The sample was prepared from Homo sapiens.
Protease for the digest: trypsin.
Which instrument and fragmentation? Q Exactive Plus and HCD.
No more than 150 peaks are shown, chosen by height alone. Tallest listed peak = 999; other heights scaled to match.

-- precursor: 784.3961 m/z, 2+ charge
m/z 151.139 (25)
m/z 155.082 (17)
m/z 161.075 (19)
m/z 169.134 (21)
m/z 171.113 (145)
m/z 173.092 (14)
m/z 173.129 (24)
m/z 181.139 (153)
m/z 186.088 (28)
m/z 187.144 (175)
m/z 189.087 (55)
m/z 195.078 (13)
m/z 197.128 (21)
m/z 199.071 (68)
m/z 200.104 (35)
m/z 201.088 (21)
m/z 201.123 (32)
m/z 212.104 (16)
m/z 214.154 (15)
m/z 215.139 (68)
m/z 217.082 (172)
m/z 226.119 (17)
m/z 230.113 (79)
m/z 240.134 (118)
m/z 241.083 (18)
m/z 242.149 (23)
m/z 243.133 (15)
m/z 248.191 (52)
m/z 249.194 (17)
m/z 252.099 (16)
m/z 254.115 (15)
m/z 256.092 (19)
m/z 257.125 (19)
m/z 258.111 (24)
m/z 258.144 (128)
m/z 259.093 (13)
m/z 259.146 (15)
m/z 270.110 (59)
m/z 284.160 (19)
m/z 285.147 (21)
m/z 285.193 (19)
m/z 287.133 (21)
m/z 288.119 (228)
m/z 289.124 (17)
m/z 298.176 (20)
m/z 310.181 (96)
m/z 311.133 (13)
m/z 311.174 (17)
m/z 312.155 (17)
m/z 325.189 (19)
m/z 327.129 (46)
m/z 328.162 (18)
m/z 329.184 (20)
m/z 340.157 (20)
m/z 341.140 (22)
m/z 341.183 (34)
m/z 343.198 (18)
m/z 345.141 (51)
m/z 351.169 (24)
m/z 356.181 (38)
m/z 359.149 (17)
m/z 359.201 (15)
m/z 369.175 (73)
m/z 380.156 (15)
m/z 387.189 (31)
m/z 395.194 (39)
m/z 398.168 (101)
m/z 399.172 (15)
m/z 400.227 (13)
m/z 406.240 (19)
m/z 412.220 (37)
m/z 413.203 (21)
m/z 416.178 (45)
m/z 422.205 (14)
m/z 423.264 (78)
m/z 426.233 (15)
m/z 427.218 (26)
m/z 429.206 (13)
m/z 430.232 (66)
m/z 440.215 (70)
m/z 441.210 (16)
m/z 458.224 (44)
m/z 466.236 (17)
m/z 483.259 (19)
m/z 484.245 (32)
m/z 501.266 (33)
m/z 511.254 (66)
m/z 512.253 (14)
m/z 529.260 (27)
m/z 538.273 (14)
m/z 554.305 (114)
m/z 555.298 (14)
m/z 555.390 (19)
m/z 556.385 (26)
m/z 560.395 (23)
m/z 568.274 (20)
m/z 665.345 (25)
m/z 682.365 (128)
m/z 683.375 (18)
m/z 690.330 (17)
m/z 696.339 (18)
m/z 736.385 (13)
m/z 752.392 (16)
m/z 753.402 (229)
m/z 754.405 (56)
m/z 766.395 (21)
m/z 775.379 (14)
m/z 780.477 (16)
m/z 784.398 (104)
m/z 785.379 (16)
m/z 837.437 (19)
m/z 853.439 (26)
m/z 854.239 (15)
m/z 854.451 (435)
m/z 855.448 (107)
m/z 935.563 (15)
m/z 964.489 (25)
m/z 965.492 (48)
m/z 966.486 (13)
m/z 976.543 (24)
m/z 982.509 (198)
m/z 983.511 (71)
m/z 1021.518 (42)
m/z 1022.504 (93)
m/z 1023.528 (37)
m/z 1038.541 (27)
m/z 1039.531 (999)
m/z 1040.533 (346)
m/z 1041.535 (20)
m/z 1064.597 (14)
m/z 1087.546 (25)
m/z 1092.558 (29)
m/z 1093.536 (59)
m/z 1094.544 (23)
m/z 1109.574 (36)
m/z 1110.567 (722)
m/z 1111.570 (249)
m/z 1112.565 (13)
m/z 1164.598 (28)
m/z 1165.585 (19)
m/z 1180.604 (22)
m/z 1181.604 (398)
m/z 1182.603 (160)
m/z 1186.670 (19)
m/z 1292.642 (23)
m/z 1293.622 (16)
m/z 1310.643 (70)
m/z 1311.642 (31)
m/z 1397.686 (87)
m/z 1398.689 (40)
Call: GLSEAAGQTAQMLER[+6.0201]
Posterior probability: 99%
Error: +0.6 ppm
Bond coverage: 13 of 14
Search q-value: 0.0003
Taxon: Homo sapiens
Neutral mass: 1566.778 Da
Ion assignments:
181.139: y1
310.181: y2
423.264: y3
554.305: y4
682.365: y5
753.402: y6
854.451: y7
982.509: y8
1039.531: y9
1110.567: y10
1181.604: y11
1310.643: y12
1397.686: y13
171.113: b2
258.144: b3
387.189: b4
458.224: b5
529.260: b6
406.240: y3-NH3
665.345: y5-NH3
1021.518: y9-H2O
1022.504: y9-NH3
1092.558: y10-H2O
1093.536: y10-NH3
1292.642: y12-H2O
1293.622: y12-NH3
240.134: b3-H2O
369.175: b4-H2O
440.215: b5-H2O
511.254: b6-H2O
568.274: b7-H2O
430.232: a5
501.266: a6
784.398: precursor++
155.082: int TA-H2O
173.092: int TA
173.129: int LS-CO
186.088: int GQ
189.087: int SE-CO
199.071: int SE-H2O
200.104: int AQ
201.088: int EA
201.123: int LS
212.104: int QT-H2O
215.139: int LE-CO
217.082: int SE
230.113: int QT
243.133: int LE
257.125: int AGQ
270.110: int SEA-H2O
287.133: int GQT
288.119: int SEA
328.162: int AAGQ
429.206: int QTAQ
259.146: b3 13C
289.124: int SEA 13C
512.253: b6-H2O 13C
683.375: y5 13C
754.405: y6 13C
855.448: y7 13C
983.511: y8 13C
1040.533: y9 13C
1041.535: y9 13C2
1094.544: y10-NH3 13C
1111.570: y10 13C
1112.565: y10 13C2
1182.603: y11 13C
1311.642: y12 13C
1398.689: y13 13C